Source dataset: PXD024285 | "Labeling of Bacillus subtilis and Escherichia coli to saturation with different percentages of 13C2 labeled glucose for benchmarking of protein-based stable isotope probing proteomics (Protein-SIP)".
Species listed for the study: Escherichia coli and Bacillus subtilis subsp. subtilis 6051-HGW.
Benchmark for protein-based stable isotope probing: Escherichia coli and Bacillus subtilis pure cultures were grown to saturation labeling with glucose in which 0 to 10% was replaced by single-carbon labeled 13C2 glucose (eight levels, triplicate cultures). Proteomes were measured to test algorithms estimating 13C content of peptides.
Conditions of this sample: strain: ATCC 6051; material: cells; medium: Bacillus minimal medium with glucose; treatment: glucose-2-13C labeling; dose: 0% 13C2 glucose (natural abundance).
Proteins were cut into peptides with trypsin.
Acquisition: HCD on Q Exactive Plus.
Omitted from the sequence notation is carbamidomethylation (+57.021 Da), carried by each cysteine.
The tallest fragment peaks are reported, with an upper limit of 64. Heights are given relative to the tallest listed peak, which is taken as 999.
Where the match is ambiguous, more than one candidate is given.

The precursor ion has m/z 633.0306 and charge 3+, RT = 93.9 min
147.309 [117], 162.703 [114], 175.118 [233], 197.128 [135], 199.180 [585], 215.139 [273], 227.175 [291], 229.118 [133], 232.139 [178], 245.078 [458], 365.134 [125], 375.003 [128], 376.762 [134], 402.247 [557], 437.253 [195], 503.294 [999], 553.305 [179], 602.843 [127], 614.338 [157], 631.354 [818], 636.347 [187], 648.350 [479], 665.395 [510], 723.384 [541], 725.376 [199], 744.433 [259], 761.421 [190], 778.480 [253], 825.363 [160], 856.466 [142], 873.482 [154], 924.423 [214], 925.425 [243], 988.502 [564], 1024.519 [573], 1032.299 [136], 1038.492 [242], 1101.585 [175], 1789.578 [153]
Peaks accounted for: y1 = 175.118, internal-LL-CO = 199.180, internal-LL = 227.175, internal-ID = 229.118, y2 = 232.139, internal-DE = 245.078, y4 = 402.247, y5 = 503.294, y6 = 631.354, b6-H2O = 665.395, y7 = 744.433, b7-H2O = 778.480, y8 = 873.482, y9 = 988.502, y10 = 1101.585
Putative IDs:
1. EKQALLIIDEIQTGIGR 99%
Calculated monoisotopic mass: 1896.0680 Da
Bonds covered: 9 of 16
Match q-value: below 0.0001
Protein match: Acetylornithine aminotransferase (argD, P36839)
Position in protein: 200-216
Taxon: Bacillus subtilis
Order taken from the database: E1-I7, G14-I15